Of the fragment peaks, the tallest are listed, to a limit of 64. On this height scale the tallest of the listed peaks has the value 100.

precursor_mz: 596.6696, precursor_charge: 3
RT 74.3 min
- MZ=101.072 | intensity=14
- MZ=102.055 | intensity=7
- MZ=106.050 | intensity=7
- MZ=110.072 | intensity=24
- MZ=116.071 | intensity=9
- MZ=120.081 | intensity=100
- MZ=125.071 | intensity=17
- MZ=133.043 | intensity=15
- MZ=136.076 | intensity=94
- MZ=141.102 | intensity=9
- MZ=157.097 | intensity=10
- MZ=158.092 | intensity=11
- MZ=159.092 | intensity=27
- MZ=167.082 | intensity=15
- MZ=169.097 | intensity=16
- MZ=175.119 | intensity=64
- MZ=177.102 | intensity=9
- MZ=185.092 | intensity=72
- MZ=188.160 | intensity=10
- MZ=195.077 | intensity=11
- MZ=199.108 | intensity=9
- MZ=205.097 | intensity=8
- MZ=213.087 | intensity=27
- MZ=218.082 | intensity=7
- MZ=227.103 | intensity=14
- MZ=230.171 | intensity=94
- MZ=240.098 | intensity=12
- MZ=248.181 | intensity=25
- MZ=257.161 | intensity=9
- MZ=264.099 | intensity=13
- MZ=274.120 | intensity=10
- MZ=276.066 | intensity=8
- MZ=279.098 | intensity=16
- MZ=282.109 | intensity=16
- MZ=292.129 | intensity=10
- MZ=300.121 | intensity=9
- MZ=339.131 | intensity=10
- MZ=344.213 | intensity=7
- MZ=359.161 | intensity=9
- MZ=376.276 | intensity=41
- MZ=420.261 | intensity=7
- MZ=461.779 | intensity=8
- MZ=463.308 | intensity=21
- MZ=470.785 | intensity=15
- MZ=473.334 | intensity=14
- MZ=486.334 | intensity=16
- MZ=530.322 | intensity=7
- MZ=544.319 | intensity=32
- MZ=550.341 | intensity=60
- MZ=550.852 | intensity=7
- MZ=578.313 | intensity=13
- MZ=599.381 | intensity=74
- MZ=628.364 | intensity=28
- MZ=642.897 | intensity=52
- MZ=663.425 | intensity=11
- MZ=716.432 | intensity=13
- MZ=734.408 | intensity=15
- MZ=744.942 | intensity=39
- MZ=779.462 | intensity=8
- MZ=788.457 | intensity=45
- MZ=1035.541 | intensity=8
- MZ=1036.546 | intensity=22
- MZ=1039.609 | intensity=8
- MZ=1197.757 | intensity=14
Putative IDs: {"DPSGFSPEVQK[TMT6plex]IVR": "very strong"}
Formula: C77[13C]4H131N20[15N]O24; Calculated monoisotopic mass: 1786.9780 Da; Mass error: +5.0 ppm; Explained intensity: 53%; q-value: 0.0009; Protein: Retinol-binding protein 4 (RBP4, P18902); Neutral mass: 1786.987 Da
Peak labels: imm Q = 101.072; imm E = 102.055; imm F = 120.081; y1-NH3 = 158.092; y1 = 175.119; int. GF-CO = 177.102; a2 = 185.092; b2-H2O = 195.077; int. PE-CO = 199.108; int. GF = 205.097; b2 = 213.087; int. PE = 227.103; whole tag = 230.171; y2-NH3 = 257.161; int. SGF-H2O = 274.120; b3-H2O = 282.109; int. SGF = 292.129; b3 = 300.121; b4-H2O = 339.131; y6^2+ = 486.334; y7^2+ = 550.852; y8^2+ = 599.381; y9^2+ = 642.897; y10^2+ = 716.432; y11^2+ = 744.942; y12^2+ = 788.457; y8 = 1197.757

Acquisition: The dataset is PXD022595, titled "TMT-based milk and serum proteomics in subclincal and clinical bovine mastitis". Taxon: Bos taurus. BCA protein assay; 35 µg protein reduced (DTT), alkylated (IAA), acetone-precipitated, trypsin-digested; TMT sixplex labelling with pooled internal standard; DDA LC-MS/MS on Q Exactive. Conditions of this sample: material: serum. Digestion of the proteins employed trypsin. Spectra from Q Exactive.